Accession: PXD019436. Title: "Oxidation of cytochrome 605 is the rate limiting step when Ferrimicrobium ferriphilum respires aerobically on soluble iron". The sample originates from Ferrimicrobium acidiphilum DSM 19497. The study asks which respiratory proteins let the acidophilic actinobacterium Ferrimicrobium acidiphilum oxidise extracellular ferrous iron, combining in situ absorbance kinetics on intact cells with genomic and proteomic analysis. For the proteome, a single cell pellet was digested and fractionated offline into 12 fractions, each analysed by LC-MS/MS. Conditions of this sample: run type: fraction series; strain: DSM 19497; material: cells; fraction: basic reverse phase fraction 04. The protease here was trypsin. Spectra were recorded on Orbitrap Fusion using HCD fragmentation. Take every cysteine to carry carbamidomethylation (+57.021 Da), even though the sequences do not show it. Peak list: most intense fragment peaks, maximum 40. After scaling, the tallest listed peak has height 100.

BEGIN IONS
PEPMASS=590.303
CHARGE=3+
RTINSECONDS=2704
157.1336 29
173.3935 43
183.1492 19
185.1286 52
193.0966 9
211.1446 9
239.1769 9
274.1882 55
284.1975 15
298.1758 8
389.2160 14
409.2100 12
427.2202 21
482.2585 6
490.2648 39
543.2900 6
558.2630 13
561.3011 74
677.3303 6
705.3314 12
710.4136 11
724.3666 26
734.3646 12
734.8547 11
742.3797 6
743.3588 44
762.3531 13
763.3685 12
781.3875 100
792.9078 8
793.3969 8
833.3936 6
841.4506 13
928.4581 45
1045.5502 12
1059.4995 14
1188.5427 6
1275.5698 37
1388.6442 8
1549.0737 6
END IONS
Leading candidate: ALVPLSEMFGYATDVR [0.99]
PTMs: none
Molecular formula: C80H125N19O24S
Calculated mass: 1767.8866 Da
Cleavages seen: 13 of 15
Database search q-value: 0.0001
Protein: Elongation factor G (fusA2, A0A0D8FXL9)
Position in protein: 646-661
Measured neutral mass: 1767.887 Da
Order not fixed by the main ion series: A1-L2, V15-R16
What each peak is:
y7	781.3875
y5	561.3011
y2	274.1882
b2	185.1286
y8	928.4581
y13^2	743.3588
y4	490.2648
y11	1275.5698
a2	157.1336
y6	724.3666
int PLSE	427.2202
int PL-CO	183.1492
b3	284.1975
y3	389.2160
y9	1059.4995
int PLSEM	558.2630
b8	841.4506
int PLSEMF	705.3314
y7-H2O	763.3685
b10	1045.5502
b7	710.4136
y13-NH3^2	734.8547
int PL	211.1446
int PLS	298.1758
y12	1388.6442
y10	1188.5427
y5-H2O	543.2900